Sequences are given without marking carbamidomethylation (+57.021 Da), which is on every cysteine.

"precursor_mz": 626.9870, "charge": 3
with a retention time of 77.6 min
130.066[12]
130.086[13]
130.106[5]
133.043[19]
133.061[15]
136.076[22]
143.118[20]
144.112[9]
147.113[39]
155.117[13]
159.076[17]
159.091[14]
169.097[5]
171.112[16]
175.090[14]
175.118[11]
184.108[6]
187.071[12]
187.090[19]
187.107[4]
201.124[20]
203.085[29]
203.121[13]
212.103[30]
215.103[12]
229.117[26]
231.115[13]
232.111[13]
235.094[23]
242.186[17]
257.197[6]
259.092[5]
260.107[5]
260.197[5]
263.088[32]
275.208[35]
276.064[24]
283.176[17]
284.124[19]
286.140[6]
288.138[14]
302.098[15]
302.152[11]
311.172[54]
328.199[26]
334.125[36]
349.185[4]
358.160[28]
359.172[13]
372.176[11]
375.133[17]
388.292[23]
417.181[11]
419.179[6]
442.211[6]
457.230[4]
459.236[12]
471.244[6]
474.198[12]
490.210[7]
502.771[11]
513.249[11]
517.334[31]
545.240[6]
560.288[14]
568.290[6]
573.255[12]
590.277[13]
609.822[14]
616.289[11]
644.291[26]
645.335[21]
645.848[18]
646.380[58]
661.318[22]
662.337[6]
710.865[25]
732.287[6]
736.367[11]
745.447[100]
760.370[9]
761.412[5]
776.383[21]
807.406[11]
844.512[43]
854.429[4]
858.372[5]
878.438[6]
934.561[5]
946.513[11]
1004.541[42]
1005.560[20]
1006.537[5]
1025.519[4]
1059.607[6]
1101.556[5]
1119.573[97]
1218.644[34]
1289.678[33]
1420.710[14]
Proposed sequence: (+43.01)-KGVMMAVDCVVEELKK
Reliability: very likely
Mods: carbamylation on the N-terminus
Formula: C79H139N21O25S3
Theoretical neutral mass: 1877.9413 Da
Explained intensity: 78%
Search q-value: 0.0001
Protein: Heat shock protein 60 (DPMN_062056, A0A9D4HIY9)
Species: Dreissena polymorpha
Observed mass: 1877.939 Da
Labelled peaks:
147.113 → y1 +K
275.208 → y2 +K
388.292 → y3 +L
517.334 → y4 +E
646.380 → y5 +E
745.447 → y6 +V
844.512 → y7 +V
1004.541 → y8 +C
502.771 → y8^2
1119.573 → y9 +D
560.288 → y9^2
1218.644 → y10 +V
609.822 → y10^2
1289.678 → y11 +A
645.335 → y11^2
1420.710 → y12 +M
710.865 → y12^2
776.383 → y13^2 +M
854.429 → y15^2 +GV
328.199 → b3 +(+43.01)-KGV
459.236 → b4 +M
590.277 → b5 +M
661.318 → b6 +A
130.086 → y1-NH3
257.197 → y2-H2O
1101.556 → y9-H2O
212.103 → b2-NH3
311.172 → b3-NH3
442.211 → b4-NH3
573.255 → b5-NH3
644.291 → b6-NH3
372.176 → b7-NH3^2
858.372 → b8-NH3
144.112 → a1
143.118 → int(AV-CO)
171.112 → int(AV)
175.090 → int(MA-CO)
187.107 → int(VD-CO)
201.124 → int(VE-CO)
203.085 → int(MA)
203.121 → int(VM-CO)
215.103 → int(VD)
229.117 → int(VE)
231.115 → int(VM)
232.111 → int(CV-CO)
235.094 → int(MM-CO)
242.186 → int(LK)
259.092 → int(EE)
260.107 → int(CV)
263.088 → int(MM)
276.064 → int(DC)
286.140 → int(AVD)
288.138 → int(GVM)
302.152 → int(MAV)
334.125 → int(MMA)
358.160 → int(VEE)
359.172 → int(CVV)
375.133 → int(VDC)
417.181 → int(MAVD)
419.179 → int(GVMM)
457.230 → int(VVEE)
471.244 → int(VEEL)
133.043 → Imm-C(cam)

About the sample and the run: Organism of origin: Dreissena polymorpha. Digestion: trypsin. MS used: Q Exactive.